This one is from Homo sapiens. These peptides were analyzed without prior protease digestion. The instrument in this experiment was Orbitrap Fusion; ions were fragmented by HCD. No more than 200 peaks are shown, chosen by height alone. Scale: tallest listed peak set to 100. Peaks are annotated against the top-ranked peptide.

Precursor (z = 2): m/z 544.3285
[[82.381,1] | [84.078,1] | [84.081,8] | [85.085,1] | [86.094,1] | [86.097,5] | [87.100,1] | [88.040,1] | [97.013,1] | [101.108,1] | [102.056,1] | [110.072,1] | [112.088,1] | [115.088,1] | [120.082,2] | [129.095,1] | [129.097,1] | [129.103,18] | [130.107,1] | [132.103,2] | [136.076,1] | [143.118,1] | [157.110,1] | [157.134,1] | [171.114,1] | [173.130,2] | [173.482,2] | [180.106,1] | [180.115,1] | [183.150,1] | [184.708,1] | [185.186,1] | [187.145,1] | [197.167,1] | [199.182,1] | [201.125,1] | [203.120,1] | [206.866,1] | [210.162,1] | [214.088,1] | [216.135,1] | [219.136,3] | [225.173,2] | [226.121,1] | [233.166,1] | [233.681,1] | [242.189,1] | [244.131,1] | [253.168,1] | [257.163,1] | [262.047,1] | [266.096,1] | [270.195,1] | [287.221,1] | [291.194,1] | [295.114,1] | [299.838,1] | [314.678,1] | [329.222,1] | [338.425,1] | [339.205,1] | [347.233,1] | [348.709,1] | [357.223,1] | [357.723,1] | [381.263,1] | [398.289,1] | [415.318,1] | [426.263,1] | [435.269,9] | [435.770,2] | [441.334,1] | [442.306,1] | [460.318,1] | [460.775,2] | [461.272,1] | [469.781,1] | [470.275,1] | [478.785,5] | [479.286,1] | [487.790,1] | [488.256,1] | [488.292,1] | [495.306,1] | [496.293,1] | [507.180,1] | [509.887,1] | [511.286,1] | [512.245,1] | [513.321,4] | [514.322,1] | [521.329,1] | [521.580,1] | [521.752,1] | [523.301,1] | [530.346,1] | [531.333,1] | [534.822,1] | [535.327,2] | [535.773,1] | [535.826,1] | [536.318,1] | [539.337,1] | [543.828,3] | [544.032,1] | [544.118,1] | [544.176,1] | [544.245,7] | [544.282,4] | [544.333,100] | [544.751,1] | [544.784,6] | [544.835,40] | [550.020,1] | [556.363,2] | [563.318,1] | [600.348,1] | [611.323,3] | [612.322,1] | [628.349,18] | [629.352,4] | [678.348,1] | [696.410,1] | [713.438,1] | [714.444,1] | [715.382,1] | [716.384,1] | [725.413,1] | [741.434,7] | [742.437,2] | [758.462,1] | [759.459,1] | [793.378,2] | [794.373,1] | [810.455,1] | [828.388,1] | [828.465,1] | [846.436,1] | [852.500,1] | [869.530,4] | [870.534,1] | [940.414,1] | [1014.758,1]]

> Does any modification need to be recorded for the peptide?
None to report.

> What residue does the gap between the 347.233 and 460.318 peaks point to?
The separation is 113.085, consistent with leucine or isoleucine (L/I) at residue mass 113.084.

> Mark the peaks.
132.103 → y1
219.136 → y2
347.233 → y3
460.318 → y4
270.195 → b2
398.289 → b3
513.321 → b4
257.163 → b4++
628.349 → b5
314.678 → b5++
741.434 → b6
869.530 → b7
435.269 → b7++
478.785 → b8++
201.125 → y2-H2O
329.222 → y3-H2O
442.306 → y4-H2O
253.168 → b2-NH3
381.263 → b3-NH3
495.306 → b4-H2O
496.293 → b4-NH3
611.323 → b5-NH3
852.500 → b7-NH3
426.263 → b7-H2O++
469.781 → b8-H2O++
470.275 → b8-NH3++
713.438 → a6
535.327 → prec-H2O++
544.333 → prec++
216.135 → int KS
242.189 → int LK
244.131 → int KD
84.081 → immonium K-NH3
86.097 → immonium L/I
88.040 → immonium D
101.108 → immonium K
112.088 → immonium R-NH3
85.085 → immonium K-NH3 M+1
87.100 → immonium L/I M+1
435.770 → b7++ M+1
479.286 → b8++ M+1
514.322 → b4 M+1
535.826 → prec-H2O++ M+1
544.835 → prec++ M+1
612.322 → b5-NH3 M+1
629.352 → b5 M+1
714.444 → a6 M+1
742.437 → b6 M+1
870.534 → b7 M+1

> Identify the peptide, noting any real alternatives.
RLKDDIKSI (almost certain)

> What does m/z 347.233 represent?
The peak at m/z 347.233 is the ion y3, which here means the last 3 residues (KSI), charge 1+.